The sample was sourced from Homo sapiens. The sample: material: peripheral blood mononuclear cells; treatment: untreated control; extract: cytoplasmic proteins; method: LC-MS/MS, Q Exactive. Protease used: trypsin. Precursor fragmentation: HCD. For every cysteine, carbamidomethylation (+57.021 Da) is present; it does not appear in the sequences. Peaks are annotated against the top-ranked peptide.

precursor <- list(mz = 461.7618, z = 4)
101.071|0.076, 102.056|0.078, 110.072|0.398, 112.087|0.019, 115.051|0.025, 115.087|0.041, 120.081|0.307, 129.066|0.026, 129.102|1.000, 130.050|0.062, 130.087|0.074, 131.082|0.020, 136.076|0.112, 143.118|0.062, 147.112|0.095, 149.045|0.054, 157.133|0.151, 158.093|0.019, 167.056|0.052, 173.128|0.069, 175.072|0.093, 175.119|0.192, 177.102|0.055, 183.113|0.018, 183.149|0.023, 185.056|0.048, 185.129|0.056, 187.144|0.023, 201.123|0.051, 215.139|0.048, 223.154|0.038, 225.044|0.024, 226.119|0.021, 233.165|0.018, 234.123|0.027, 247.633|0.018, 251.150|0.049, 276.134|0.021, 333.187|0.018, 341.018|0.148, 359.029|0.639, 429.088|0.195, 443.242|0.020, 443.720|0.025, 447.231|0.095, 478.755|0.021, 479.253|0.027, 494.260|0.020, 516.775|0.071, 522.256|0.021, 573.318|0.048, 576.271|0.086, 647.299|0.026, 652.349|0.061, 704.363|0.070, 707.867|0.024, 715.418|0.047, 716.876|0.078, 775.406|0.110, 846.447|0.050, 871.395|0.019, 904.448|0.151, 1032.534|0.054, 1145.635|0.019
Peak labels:
102.056 → immonium E
112.087 → immonium R-NH3
158.093 → y1-NH3
175.119 → y1
333.187 → y3
443.720 → y8-H2O 2+
447.231 → y4
516.775 → y9 2+
573.318 → y10 2+
576.271 → y5
652.349 → y12 2+
704.363 → y6
707.867 → y13-H2O 2+
716.876 → y13 2+
775.406 → y7
904.448 → y8
1032.534 → y9
1145.635 → y10
Top candidate: VKALESALKEAKENASR (secure, 99%)
Molecular formula: C78H138N24O27
Monoisotopic mass: 1843.0163 Da
Bonds covered: 11 of 16
From protein: Kinesin-1 heavy chain (KIF5B, P33176)
Measured neutral mass: 1843.018 Da